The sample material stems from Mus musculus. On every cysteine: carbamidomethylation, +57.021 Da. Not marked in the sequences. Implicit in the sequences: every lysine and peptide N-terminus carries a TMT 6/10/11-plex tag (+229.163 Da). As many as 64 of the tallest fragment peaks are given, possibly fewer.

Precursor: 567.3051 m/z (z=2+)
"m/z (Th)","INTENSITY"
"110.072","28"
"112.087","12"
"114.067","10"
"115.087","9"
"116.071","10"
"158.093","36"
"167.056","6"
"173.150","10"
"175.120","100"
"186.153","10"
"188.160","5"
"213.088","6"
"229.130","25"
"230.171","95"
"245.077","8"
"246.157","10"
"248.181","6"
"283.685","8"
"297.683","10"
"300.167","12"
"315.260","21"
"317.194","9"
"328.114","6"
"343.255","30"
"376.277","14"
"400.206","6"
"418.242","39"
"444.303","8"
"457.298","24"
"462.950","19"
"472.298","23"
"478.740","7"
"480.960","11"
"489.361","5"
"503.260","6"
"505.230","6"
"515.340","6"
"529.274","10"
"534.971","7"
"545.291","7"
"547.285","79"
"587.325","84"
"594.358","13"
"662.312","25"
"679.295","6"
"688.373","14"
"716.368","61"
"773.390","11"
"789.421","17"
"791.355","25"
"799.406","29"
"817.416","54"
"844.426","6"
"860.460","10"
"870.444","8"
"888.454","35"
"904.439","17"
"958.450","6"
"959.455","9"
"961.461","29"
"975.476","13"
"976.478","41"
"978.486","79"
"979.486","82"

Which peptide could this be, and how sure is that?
{"LQ[Deamidated]N[Deamidated]ETAAR": "very strong, 99%"}

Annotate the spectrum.
112.09 is imm(R-NH3) | 158.09 is y1-NH3 | 175.12 is y1 | 229.13 is y2-NH3 | 230.17 is intact tag | 245.08 is int(Q[Deamidated]N[Deamidated]) | 246.16 is y2 | 300.17 is y3-NH3 | 315.26 is a1 | 317.19 is y3 | 343.26 is b1 | 418.24 is y4 | 444.30 is a2 | 472.30 is b2 | 529.27 is y5-H2O | 547.29 is y5 | 587.33 is b3 | 662.31 is y6 | 688.37 is a4 | 716.37 is b4 | 789.42 is a5 | 791.36 is y7 | 799.41 is b5-H2O | 817.42 is b5 | 860.46 is a6 | 870.44 is b6-H2O | 888.45 is b6

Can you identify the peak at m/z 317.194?
What appears at m/z 317.194 is y3, namely the last 3 residues (AAR), charge 1+.

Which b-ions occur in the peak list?
b1, b2, b3, b4, b5 and b6.